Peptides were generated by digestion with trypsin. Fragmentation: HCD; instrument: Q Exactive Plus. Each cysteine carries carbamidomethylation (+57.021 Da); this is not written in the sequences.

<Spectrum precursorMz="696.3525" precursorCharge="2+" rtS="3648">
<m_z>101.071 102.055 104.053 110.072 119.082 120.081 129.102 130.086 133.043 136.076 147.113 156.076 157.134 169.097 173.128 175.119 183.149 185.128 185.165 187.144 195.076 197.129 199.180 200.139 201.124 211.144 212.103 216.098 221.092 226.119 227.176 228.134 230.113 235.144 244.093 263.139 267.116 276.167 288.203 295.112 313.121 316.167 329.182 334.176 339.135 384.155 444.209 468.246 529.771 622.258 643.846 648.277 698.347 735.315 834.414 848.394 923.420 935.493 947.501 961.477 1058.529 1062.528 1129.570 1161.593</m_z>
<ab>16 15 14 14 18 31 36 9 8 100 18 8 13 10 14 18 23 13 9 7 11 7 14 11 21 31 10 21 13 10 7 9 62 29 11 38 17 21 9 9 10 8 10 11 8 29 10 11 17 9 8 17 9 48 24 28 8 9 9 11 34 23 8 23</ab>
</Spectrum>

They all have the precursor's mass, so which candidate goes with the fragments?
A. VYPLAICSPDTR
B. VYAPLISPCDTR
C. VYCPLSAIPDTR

B
Tally of matched b and y ions: 6 for A, 11 for B and 4 for C.

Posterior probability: 99%
Peak labels: 175.12 = y1 +R, 276.17 = y2 +T, 648.28 = y5 +PCD, 735.32 = y6 +S, 848.39 = y7 +I, 961.48 = y8 +L, 1058.53 = y9 +P, 529.77 = y9^2, 1129.57 = y10 +A, 263.14 = b2 +VY, 334.18 = b3 +A, 316.17 = b3-H2O, 235.14 = a2, 133.04 = Imm-C(cam), 136.08 = Imm-Y
Looks chimeric with: TQVDIVLECTGR [z=2] - 230.11 = b2, 329.18 = b3, 444.21 = b4, 622.26 = y5, 834.41 = y7, 947.50 = y8, 1062.53 = y9, 1161.59 = y10